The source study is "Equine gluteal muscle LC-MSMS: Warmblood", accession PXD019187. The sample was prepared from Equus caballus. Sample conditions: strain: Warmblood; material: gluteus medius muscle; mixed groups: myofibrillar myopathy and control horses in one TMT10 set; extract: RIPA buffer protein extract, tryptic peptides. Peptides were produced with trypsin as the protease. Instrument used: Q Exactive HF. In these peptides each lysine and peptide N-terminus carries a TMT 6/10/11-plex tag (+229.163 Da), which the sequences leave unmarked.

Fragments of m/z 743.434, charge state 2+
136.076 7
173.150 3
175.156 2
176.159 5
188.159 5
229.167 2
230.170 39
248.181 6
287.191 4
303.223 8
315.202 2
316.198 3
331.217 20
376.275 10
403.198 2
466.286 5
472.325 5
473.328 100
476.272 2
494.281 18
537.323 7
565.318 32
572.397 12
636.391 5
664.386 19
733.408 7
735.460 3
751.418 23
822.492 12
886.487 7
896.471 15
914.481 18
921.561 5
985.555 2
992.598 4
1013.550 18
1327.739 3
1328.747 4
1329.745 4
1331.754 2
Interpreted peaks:
376.275,y1 +K
473.328,y2 +P
572.397,y3 +V
735.460,y4 +Y
822.492,y5 +S
921.561,y6 +V
992.598,y7 +A
331.217,b1 +T
494.281,b2 +Y
565.318,b3 +A
664.386,b4 +V
751.418,b5 +S
914.481,b6 +Y
1013.550,b7 +V
476.272,b2-H2O
733.408,b5-H2O
896.471,b6-H2O
303.223,a1
466.286,a2
537.323,a3
636.391,a4
886.487,a6
985.555,a7
136.076,immonium Y
230.170,cleaved tag
ID: TYAVSYVPK, probability 0.99
Elemental formula: C65[13C]8H114N12[15N]2O18
Calculated monoisotopic mass: 1484.8645 Da
Explained intensity: 88%
Cleavages seen: 8 of 8
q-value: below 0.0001
Taxon: Equus caballus